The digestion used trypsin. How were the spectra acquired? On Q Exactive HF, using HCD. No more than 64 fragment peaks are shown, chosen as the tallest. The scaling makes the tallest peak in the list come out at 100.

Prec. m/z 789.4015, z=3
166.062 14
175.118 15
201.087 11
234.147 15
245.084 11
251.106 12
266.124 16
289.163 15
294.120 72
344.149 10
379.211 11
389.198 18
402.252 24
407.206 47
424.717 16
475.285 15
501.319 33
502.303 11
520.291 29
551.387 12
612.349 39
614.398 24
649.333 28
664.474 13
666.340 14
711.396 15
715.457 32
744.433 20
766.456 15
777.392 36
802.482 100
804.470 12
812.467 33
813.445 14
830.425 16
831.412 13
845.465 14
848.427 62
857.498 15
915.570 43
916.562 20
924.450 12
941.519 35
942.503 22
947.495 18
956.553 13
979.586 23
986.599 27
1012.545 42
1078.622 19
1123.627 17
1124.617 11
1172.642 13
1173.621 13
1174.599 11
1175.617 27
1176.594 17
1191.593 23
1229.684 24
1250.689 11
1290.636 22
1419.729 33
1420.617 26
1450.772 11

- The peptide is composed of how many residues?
  20 residues long.

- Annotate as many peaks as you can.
  y2 +SK at 234.147; y4 +QL at 475.285; y5 +H at 612.349; y7 +TV at 812.467; y8 +E at 941.519; y9 +A at 1012.545; y10 +Y at 1175.617; y11 +D at 1290.636; b1 +[+27.9949]-H at 166.062; b2 +Q at 294.120; b3 +I at 407.206; b4 +L at 520.291; b5 +E at 649.333; b6 +Q at 777.392; b6²⁺ at 389.198; b7 +A at 848.427; b7²⁺ at 424.717; b8 +V at 947.495; b7-H2O at 830.425; b7-NH3 at 831.412; a2 at 266.124; a3 at 379.211; internal-AE at 201.087; internal-VED at 344.149

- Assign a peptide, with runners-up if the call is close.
  [+27.9949]-HQILEQAVEDYAETVHQLSK (prob. 0.85)

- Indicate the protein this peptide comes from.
  Spectrin beta chain, non-erythrocytic 1 (SPTBN1, Q01082), residues 1634 to 1653.

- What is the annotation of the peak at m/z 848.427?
  Ion: b7. m/z: 848.427. Corresponds to the first 7 residues (HQILEQA), charge 1+.